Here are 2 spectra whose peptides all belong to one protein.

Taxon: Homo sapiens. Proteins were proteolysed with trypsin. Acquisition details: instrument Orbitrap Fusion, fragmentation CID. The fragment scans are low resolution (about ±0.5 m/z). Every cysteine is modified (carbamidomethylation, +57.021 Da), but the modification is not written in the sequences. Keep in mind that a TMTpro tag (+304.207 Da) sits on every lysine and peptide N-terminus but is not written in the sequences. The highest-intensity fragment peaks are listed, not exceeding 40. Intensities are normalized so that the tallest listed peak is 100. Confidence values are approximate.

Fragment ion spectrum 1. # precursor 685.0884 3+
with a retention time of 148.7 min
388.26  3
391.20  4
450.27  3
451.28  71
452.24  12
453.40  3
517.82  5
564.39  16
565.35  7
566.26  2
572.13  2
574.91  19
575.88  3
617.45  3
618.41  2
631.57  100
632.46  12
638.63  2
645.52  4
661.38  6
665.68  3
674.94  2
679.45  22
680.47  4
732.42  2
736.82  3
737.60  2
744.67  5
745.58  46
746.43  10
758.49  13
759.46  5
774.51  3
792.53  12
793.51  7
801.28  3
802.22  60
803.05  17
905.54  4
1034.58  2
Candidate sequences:
  NLLIFENLIDLK 99%
Assigned peaks: y1 (451.28), y2 (564.39), y3 (679.45), y4 (792.53), b3 (645.52), b4 (758.49), b6 (1034.58), b6^2 (517.82), b8^2 (631.57), b10^2 (745.58), b11^2 (802.22), y3-H2O (661.38), y4-H2O (774.51), a1 (391.20), a3 (617.45), y7^2 or b7^2 (574.91), y1 13C (452.24), y2 13C (565.35), y3 13C (680.47), b4 13C (759.46), y4 13C (793.51)

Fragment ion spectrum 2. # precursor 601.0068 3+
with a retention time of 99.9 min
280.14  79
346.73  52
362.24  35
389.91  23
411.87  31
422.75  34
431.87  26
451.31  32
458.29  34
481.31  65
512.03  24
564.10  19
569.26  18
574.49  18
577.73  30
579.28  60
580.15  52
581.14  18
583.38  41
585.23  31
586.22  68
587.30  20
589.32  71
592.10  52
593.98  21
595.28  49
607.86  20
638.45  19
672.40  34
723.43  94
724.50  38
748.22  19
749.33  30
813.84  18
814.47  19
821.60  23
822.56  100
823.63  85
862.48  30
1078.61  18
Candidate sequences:
  NCISTVVHQGLIR 99%
Assigned peaks: y4 (458.29), y5 (586.22), y6 (723.43), y6^2 (362.24), y7 (822.56), y7^2 (411.87), y9^2 (512.03), b2 (579.28), b7 (1078.61), b9^2 (672.40), b12^2 (813.84), y5-NH3 (569.26), b5-H2O (862.48), b6-H2O^2 (481.31), precursor-H2O^3 (595.28), y5 13C (587.30), y6 13C (724.50)

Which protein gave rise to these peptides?
DNA-dependent protein kinase catalytic subunit (PRKDC, P78527).